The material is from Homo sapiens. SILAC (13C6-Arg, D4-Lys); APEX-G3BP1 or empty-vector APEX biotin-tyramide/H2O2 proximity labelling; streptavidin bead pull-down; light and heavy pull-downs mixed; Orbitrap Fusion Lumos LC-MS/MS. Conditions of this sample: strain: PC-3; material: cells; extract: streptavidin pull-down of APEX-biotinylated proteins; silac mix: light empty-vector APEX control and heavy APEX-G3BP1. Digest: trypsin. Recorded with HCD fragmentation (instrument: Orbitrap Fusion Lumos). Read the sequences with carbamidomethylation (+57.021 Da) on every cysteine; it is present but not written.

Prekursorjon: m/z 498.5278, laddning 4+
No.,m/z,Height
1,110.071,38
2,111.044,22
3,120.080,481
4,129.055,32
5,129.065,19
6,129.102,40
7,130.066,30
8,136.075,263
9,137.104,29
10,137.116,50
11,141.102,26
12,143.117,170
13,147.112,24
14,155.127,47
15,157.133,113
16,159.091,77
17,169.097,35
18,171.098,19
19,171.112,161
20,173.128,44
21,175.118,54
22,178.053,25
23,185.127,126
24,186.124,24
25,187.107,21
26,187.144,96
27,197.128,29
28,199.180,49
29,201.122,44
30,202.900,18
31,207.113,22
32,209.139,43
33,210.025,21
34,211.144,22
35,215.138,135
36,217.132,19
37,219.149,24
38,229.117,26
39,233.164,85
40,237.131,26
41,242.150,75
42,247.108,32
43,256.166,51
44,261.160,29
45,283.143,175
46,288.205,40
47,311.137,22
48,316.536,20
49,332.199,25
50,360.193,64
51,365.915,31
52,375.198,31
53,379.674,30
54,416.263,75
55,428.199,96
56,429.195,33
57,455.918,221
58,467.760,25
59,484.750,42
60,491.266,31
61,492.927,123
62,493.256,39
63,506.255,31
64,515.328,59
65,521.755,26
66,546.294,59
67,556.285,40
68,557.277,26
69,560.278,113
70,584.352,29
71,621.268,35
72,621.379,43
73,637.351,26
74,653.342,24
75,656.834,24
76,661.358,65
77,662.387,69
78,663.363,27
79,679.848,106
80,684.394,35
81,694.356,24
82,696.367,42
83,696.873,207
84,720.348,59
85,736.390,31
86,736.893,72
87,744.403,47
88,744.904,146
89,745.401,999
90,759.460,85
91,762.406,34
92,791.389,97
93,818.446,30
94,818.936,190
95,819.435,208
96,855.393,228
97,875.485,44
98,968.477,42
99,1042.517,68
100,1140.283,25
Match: VAALFPALR(+10.01)PGGFQAHYR(+10.01) (99%)
Backbone bonds with an ion: 9 of 17
Species: Homo sapiens
Neutral mass: 1990.082 Da
Peak identities:
- 110.071: immonium H
- 120.080: immonium F
- 136.075: immonium Y
- 141.102: int. PA-CO
- 143.117: a2
- 169.097: int. PA
- 171.112: b2
- 185.127: y1
- 233.164: int. LF-CO
- 242.150: b3
- 256.166: int. AAL
- 261.160: int. LF
- 332.199: int. ALF
- 521.755: y9^2
- 546.294: y14^3
- 556.285: y4
- 661.358: y11^2
- 696.873: y12^2
- 736.893: y13-NH3^2
- 745.401: y13^2
- 818.936: y14^2
- 819.435: y14^2 isotope
- 875.485: y15^2
- 1042.517: y9